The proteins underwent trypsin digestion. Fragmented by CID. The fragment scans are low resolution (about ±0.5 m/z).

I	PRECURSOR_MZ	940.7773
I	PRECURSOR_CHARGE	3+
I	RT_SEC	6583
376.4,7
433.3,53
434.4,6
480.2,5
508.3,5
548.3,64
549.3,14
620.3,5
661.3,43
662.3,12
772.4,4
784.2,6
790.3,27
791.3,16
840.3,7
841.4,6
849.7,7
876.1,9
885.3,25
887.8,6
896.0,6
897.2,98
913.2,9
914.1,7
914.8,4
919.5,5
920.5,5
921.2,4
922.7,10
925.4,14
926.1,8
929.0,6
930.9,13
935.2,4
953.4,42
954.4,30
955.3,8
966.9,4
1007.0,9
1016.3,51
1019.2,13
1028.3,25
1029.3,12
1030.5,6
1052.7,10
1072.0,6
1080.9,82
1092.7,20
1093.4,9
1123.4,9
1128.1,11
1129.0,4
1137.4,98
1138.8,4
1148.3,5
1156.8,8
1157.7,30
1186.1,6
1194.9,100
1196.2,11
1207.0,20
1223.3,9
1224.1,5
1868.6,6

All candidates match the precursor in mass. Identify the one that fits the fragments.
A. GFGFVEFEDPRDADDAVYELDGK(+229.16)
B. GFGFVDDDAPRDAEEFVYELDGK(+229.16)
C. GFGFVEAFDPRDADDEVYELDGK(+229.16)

Answer A: GFGFVEFEDPRDADDAVYELDGK(+229.16).

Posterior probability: 0.99
Peaks accounted for:
1194.9: b21²⁺
1137.4: b20²⁺
897.2: y14²⁺
1080.9: b19²⁺
548.3: y3
433.3: y2
1016.3: b18²⁺
661.3: y4
953.4: y6
790.3: y5
885.3: b16²⁺ or a8
1028.3: b9
1207.0: y19²⁺
1092.7: y17²⁺
791.3: y5 M+1
925.4: b17-H2O²⁺
549.3: y3 M+1
1019.2: y16²⁺
662.3: y4 M+1
1029.3: b9 M+1
1128.1: b20-H2O²⁺
1123.4: y8
1007.0: b18-H2O²⁺
913.2: b8
876.1: b16-H2O²⁺
1223.3: b22²⁺
1156.8: y18²⁺
914.1: b8 M+1
784.2: b7
887.8: y14-H2O²⁺
434.4: y2 M+1
480.2: a5
508.3: b5
772.4: y5-H2O